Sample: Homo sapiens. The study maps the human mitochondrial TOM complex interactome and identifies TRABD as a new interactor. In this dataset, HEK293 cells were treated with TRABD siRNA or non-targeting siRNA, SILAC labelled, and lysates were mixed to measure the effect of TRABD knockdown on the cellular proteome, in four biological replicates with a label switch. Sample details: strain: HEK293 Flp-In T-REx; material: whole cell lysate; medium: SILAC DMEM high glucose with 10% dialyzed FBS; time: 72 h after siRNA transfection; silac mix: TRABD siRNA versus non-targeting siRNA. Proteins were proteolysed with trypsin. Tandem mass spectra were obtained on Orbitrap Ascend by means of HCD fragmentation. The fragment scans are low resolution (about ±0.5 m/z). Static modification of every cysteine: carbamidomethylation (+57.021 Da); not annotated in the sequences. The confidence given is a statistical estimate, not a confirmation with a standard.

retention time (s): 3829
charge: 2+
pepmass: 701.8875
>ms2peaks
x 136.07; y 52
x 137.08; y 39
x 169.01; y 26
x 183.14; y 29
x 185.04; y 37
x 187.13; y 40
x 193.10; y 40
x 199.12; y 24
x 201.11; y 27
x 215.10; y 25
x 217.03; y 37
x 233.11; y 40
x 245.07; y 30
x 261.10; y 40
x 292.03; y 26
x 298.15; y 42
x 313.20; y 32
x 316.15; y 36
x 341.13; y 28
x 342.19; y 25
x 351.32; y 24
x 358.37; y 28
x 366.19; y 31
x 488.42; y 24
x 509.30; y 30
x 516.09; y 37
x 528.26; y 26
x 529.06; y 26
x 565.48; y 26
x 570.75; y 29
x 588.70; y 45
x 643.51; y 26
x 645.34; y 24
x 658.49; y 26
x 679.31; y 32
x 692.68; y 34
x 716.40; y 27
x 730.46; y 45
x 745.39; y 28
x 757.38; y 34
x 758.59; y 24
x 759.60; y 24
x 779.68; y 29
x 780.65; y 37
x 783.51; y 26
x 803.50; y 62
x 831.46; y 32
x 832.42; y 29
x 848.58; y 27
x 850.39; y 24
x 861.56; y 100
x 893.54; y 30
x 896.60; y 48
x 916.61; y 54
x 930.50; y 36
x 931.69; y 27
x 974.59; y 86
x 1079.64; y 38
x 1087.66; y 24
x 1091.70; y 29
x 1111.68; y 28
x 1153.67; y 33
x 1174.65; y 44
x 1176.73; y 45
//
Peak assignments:
* 716.40 = y6
* 803.50 = y7 +S
* 916.61 = y8 +L
* 1079.64 = y9 +Y
* 1176.73 = y10 +P
* 645.34 = y11(2+) +I
* 199.12 = a2
* 1091.70 = a10
* 692.68 = p-18(2+)
* 136.07 = imm Y
Possible sequences:
1. IIPYLSFGEVEK[+8.0142] [99%]
Mods: a heavy SILAC label on K12
Calculated monoisotopic mass: 1401.7635 Da
Mass error: -2.2 ppm
Protein: E3 ubiquitin-protein ligase UBR4 (UBR4, Q5T4S7)
Measured neutral mass: 1401.760 Da